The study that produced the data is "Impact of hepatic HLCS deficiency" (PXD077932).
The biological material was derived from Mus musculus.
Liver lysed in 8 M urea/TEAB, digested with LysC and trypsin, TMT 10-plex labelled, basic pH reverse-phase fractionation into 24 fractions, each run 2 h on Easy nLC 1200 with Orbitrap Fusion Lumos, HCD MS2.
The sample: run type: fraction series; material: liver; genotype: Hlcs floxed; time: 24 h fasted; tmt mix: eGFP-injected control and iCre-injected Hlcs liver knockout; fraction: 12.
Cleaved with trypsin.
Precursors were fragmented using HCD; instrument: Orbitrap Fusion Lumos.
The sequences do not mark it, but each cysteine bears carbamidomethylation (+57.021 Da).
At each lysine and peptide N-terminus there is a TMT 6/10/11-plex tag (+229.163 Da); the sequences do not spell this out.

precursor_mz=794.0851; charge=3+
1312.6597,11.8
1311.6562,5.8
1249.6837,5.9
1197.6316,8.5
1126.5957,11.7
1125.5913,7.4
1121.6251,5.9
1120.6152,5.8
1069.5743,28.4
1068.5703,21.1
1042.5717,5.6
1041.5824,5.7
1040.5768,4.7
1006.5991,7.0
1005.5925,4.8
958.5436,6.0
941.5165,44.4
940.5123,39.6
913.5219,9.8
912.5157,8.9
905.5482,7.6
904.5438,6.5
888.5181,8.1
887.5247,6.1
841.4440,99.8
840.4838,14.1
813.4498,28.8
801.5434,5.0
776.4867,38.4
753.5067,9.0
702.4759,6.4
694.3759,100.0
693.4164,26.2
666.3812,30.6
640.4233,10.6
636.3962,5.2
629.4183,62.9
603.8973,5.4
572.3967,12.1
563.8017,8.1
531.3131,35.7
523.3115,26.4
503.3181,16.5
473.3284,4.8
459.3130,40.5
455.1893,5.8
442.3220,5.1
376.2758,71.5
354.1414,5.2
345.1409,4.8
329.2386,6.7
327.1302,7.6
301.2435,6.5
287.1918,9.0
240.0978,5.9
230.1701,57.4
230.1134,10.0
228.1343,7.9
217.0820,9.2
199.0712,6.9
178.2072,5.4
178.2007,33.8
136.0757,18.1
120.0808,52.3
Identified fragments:
120.0808  Imm-F
136.0757  Imm-Y
199.0712  internal-DT-H2O
217.0820  internal-DT
228.1343  internal-VQ
230.1134  internal-TQ
230.1701  cleaved tag
287.1918  b(1)
327.1302  internal-DTQ-H2O
345.1409  internal-DTQ
376.2758  y(1)
459.3130  y(2)-CH4SO
503.3181  a(3)
523.3115  y(2)
531.3131  b(3)
572.3967  y(3)-CH4SO
629.4183  y(4)-CH4SO
636.3962  y(3)
666.3812  a(4)
693.4164  y(4)
694.3759  b(4)
776.4867  y(5)-CH4SO
813.4498  a(5)
840.4838  y(5)
841.4440  b(5)
904.5438  y(6)-CH4SO
905.5482  y(6)-CH4SO isotope
912.5157  a(6)
913.5219  a(6) isotope
940.5123  b(6)
941.5165  b(6) isotope
1005.5925  y(7)-CH4SO
1040.5768  a(7)
1041.5824  a(7) isotope
1068.5703  b(7)
1120.6152  y(8)-CH4SO
1121.6251  y(8)-CH4SO isotope
1125.5913  b(8)
1311.6562  b(10)
Match: GPFYFVQGADTQFGLM(+15.99)K (99%)
Modified residues: oxidation on M16 | Elemental formula: C106[13C]8H168N22[15N]2O29S | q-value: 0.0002 | Protein match: Serine/threonine-protein phosphatase CPPED1 (Cpped1, Q8BFS6) | Location: 31-47 | Protein's organism: Mus musculus